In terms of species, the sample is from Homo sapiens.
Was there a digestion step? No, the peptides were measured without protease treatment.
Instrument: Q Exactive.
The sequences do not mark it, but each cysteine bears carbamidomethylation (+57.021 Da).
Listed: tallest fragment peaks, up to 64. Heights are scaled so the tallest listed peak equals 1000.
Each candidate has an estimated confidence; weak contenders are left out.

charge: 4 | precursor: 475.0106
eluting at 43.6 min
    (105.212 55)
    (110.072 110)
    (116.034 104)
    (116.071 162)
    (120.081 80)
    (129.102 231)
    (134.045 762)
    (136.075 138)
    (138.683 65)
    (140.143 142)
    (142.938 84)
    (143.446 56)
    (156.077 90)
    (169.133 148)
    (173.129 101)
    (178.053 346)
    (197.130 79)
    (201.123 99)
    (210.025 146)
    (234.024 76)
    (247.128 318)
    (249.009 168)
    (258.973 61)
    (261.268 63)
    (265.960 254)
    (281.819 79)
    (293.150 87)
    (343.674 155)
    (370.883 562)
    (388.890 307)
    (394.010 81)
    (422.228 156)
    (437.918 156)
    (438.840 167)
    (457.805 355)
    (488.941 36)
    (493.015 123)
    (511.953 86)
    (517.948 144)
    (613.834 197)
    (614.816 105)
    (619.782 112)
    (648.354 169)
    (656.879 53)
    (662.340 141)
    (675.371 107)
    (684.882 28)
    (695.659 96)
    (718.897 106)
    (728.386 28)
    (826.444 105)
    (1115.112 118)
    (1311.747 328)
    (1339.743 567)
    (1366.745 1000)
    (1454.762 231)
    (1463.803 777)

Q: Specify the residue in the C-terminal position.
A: Residue: aspartate (D).

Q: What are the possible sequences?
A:
* ARGHYTIGKEIIDPVLD: 99%

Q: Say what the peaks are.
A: 134.045: y1, 1339.743: b12, 1311.747: a12, 247.128: y2, 1454.762: b13, 613.834: b11^2, 648.354: y12-NH3^2, 422.228: b4, 343.674: b6^2, 517.948: b14^3, 136.075: imm(Y), 110.072: imm(H), 718.897: b13-H2O^2, 826.444: y15-H2O^2, 116.034: y1-H2O, 293.150: b5^2, 656.879: y12^2